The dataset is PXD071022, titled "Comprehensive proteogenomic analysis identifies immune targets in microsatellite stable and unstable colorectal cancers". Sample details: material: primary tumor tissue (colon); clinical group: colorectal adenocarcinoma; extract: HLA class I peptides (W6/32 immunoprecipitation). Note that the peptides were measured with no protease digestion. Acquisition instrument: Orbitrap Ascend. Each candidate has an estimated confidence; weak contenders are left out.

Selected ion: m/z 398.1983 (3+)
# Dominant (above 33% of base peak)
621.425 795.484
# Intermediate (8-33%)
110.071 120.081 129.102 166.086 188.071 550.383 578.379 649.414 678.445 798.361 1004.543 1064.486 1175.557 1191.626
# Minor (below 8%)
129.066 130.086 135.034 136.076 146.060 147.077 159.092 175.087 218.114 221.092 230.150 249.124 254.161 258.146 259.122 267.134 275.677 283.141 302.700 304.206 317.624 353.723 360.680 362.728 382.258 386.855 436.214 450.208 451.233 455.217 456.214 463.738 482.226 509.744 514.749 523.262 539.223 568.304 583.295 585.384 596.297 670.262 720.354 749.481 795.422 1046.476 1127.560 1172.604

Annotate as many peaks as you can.
120.081 → imm(F)
110.071 → imm(H)
166.086 → y1+
1064.486 → y9+
798.361 → b7+
1046.476 → y9-H2O+
267.134 → y2+
283.141 → y5-H2O++
583.295 → y5+
463.738 → b8++
482.226 → y8++
360.680 → y6++
720.354 → y6+
456.214 → b4-NH3+
249.124 → y2-H2O+
230.150 → b2+

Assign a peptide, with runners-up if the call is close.
KTNEHGMKTF
Probability correct: 99%
Runners-up: n/a

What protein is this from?
Shugoshin 2 (SGO2, Q562F6), residues 389 to 398.

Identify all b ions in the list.
b2, b7 and b8.

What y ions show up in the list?
y1, y2, y5, y6, y8 and y9.

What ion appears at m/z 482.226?
m/z 482.226 is y8++: the last 8 residues (NEHGMKTF), charge 2+.